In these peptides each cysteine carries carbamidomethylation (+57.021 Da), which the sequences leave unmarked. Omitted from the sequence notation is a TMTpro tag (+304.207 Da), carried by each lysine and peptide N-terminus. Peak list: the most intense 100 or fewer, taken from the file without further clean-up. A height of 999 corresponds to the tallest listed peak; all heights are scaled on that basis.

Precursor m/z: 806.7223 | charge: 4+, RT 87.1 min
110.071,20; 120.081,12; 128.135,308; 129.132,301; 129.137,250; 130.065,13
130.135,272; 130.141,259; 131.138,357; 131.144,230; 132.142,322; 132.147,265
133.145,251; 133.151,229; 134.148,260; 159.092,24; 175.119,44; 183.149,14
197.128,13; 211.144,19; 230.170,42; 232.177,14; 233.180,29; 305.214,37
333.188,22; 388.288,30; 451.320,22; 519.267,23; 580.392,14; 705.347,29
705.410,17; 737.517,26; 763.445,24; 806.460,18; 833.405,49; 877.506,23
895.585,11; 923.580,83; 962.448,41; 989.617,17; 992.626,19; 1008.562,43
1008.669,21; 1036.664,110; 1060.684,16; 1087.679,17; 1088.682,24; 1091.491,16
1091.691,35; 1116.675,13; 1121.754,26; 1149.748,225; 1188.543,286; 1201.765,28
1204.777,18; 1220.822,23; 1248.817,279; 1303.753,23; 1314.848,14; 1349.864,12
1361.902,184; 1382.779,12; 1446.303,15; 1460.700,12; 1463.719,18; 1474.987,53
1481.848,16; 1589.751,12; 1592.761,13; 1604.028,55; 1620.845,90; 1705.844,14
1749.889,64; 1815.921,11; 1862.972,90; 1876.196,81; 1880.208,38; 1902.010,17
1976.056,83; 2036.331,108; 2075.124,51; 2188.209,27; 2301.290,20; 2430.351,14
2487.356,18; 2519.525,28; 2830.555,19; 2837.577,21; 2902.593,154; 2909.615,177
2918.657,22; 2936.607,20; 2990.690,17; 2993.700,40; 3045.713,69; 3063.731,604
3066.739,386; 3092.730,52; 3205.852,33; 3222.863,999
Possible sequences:
1) KGELLVIIEKPEEQWWSAR (99%)
Precursor error: +0.4 ppm
Explained intensity: 62%
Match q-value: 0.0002
Stretches of unproven order: S17-A18
Ions assigned: 128.135 -> reporter ion | 129.132 -> reporter ion | 129.137 -> reporter ion | 130.135 -> reporter ion | 130.141 -> reporter ion | 131.138 -> reporter ion | 131.144 -> reporter ion | 132.142 -> reporter ion | 132.147 -> reporter ion | 133.145 -> reporter ion | 133.151 -> reporter ion | 134.148 -> reporter ion | 159.092 -> immonium W | 175.119 -> y1 | 305.214 -> whole tag | 333.188 -> y3 | 519.267 -> y4 | 705.347 -> y5 | 737.517 -> b1 | 833.405 -> y6 | 895.585 -> a3 | 923.580 -> b3 | 962.448 -> y7 | 1008.669 -> a4 | 1036.664 -> b4 | 1091.491 -> y8 | 1121.754 -> a5 | 1149.748 -> b5 | 1188.543 -> y9 | 1220.822 -> a6 | 1248.817 -> b6 | 1361.902 -> b7 | 1474.987 -> b8 | 1604.028 -> b9 | 1620.845 -> y10 | 1749.889 -> y11 | 1862.972 -> y12 | 1976.056 -> y13 | 2036.331 -> b10 | 2075.124 -> y14 | 2188.209 -> y15 | 2301.290 -> y16 | 2430.351 -> y17 | 2487.356 -> y18 | 2519.525 -> b14

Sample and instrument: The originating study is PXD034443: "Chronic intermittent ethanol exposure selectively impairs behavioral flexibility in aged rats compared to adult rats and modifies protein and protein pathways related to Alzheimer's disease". Species sampled: Rattus norvegicus. Sample details: material: hippocampus; time: aged (70 weeks old at start); tmt mix: ethanol gavage and water gavage rats; fraction: 12. Digestion of the proteins employed trypsin. Instrument | Q Exactive HF.